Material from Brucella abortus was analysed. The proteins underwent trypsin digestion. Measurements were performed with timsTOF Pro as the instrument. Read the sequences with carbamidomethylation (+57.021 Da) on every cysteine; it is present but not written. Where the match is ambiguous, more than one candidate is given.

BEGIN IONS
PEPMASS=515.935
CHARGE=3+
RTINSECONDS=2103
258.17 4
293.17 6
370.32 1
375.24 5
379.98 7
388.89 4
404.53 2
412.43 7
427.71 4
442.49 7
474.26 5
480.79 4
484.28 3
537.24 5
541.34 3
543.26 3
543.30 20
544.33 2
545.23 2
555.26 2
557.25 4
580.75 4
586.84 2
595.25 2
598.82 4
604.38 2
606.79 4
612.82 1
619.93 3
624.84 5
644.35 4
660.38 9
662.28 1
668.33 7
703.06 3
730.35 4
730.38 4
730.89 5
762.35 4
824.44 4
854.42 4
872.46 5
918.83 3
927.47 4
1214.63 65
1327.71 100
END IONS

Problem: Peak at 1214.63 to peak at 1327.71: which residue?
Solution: That is a gap of 113.08, so it matches leucine or isoleucine (L/I) (residue mass 113.08).

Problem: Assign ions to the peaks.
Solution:
| m/z | ion |
|---|---|
| 375.24 | y3 |
| 543.30 | y9++ |
| 598.82 | y10-H2O++ |
| 660.38 | y5 |
| 872.46 | y7 |
| 1214.63 | y10 |
| 1327.71 | y11 |

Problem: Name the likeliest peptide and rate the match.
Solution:
1) SMIEGRPDWVLSR [99%]

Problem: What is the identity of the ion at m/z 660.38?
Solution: Identity of m/z 660.38: y5 - the last 5 residues (WVLSR), charge 1+.

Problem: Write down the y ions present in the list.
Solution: y3, y5, y7, y9, y10 and y11.

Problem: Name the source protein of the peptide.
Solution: Isoleucine--tRNA ligase (ileS, P0C123), residues 497 to 509.